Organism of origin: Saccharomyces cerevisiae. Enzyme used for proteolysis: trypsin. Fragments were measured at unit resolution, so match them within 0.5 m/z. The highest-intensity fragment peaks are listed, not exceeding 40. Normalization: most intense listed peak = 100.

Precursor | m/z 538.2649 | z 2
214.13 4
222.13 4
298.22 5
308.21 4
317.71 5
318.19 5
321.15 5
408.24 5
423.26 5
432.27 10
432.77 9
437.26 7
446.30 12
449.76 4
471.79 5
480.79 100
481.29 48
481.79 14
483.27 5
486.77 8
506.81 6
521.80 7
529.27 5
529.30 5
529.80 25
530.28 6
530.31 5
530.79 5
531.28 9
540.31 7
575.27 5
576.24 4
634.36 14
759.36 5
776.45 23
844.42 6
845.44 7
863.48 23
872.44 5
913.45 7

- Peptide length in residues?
  Number of residues: 10.

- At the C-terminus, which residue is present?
  Lysine, written K.

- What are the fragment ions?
  446.30 y4
776.45 y7
863.48 y8
432.27 y8²⁺
480.79 y9²⁺
872.44 b8
845.44 y8-H2O
844.42 a8
529.27 parent-H2O²⁺

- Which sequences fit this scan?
  DPSSKDELGK (secure, 99%)